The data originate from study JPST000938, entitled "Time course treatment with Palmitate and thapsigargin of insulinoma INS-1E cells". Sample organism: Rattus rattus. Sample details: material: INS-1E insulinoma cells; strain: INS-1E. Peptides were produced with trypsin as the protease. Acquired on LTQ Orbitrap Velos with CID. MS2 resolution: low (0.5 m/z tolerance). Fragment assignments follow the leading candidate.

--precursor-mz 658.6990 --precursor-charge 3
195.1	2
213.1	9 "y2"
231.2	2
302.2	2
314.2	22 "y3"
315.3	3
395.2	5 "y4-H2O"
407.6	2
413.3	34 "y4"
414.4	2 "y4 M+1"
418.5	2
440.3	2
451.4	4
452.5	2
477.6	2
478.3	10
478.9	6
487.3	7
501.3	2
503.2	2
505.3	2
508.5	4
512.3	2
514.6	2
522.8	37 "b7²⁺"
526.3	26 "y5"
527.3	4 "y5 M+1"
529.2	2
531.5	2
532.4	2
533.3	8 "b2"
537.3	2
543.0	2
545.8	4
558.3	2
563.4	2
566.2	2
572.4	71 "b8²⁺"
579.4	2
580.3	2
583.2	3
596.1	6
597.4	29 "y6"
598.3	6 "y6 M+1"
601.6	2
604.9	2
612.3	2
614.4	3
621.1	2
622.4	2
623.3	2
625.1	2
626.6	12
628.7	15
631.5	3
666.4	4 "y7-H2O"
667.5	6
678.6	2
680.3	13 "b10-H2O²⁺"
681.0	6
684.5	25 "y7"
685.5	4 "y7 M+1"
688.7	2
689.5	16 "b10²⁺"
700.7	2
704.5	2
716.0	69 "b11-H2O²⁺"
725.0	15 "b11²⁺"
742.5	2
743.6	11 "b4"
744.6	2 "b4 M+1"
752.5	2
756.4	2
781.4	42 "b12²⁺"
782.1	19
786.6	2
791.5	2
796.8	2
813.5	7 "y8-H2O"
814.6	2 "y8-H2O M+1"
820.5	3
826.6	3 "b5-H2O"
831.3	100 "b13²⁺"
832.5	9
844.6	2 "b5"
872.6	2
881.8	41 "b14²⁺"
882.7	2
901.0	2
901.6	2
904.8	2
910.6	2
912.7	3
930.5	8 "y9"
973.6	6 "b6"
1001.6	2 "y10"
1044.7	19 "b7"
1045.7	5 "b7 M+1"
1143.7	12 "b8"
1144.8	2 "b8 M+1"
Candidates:
* [+304.2054]-DLPITEAVFSALVTGH (0.99)
PTMs: an iTRAQ 8-plex tag on the N-terminus
Calculated mass: 1973.0776 Da
Source protein: Leucine-rich PPR motif-containing protein, mitochondrial (Lrpprc, Q5SGE0)
Location: 226-241